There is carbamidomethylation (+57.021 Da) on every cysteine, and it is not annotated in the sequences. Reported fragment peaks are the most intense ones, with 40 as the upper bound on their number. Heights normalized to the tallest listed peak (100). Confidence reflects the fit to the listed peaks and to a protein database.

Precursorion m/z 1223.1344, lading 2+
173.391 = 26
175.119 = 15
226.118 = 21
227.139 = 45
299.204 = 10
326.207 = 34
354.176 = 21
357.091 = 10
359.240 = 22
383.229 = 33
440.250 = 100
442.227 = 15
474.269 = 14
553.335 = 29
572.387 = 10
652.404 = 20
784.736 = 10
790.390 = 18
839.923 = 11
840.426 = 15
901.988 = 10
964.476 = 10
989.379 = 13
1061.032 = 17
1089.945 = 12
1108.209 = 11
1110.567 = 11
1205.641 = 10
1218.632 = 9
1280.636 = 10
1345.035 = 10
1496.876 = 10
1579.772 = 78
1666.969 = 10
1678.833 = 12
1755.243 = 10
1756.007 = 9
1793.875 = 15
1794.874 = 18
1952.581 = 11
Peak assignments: y1 at 175.119; y3 at 359.240; y4 at 474.269; y8 at 964.476; y13 at 1579.772; y13^2 at 790.390; y14 at 1678.833; y14^2 at 839.923; y15 at 1793.875; b2 at 227.139; b3 at 326.207; b4 at 383.229; b5 at 440.250; b6 at 553.335; b7 at 652.404; y14^2 13C at 840.426; y15 13C at 1794.874
Peptide call: (ac)-AIVGGLVDVPFENKVEFDDLAR [0.99]
Modifications: acetylation on the N-terminus
Chemical formula: C111H173N27O35
Theoretical neutral mass: 2444.2587 Da
Error: -1.8 ppm
Bonds covered: 12 of 21
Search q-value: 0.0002
Measured neutral mass: 2444.254 Da

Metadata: Label-free metaproteomics of stool microbes from healthy volunteers and ulcerative colitis patients, run in parallel with 16S rRNA sequencing, to find proteins differing between the groups. A subset of samples was also enriched with a biotinylated fluorophosphonate probe to profile active serine hydrolases. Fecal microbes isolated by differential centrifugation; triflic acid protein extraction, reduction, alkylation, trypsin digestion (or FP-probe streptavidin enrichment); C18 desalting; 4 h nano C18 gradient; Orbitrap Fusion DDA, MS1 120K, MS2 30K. Experimental condition: organism: human gut microbiota; material: fecal microbes (stool). Proteolysis was carried out with trypsin. For these measurements the instrument was Orbitrap Fusion and fragmentation was done by HCD.